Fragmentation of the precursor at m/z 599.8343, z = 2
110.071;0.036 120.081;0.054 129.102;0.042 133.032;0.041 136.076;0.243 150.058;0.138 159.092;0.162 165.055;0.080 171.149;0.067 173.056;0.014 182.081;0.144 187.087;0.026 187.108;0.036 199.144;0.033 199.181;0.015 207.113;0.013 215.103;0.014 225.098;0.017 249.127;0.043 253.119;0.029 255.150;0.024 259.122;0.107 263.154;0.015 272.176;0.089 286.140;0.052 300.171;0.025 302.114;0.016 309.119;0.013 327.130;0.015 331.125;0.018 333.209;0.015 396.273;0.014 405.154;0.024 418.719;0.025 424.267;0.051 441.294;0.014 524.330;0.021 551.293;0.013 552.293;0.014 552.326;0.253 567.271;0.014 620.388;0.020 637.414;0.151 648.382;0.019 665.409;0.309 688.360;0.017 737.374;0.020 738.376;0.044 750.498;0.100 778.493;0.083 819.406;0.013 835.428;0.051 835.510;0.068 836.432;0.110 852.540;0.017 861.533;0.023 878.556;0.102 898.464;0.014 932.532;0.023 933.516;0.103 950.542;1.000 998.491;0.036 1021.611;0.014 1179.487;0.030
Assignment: RPAVQLLGDVM [secure, 99%]
Calculated monoisotopic mass: 1197.6540 Da | Error: +0.1 ppm | Explained intensity: 56% | Backbone bonds with an ion: 7 of 10 | Protein match: L-amino-acid oxidase (IL4I1, Q96RQ9) | Measured neutral mass: 1197.654 Da | Stretches of unproven order: R1-V4
Labelled peaks:
y1	150.058
y2	249.127
b4	424.267
b5	552.326
b6	665.409
b6(2+)	333.209
b7	778.493
b8	835.510
b9	950.542
b6-NH3	648.382
b9-H2O	932.532
b9-NH3	933.516
a4	396.273
a5	524.330
a6	637.414
a7	750.498
int. GD	173.056
int. DV-CO	187.108
int. DV	215.103
int. LGD	286.140

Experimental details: Sample origin: Homo sapiens. Sample conditions: material: lung tumor tissue; clinical group: non-small cell lung carcinoma; extract: MHC class I immunoprecipitation (W6/32), eluted peptides. The peptides under study were measured in the absence of a protease digestion step. Tandem mass spectra were obtained on orbitrap.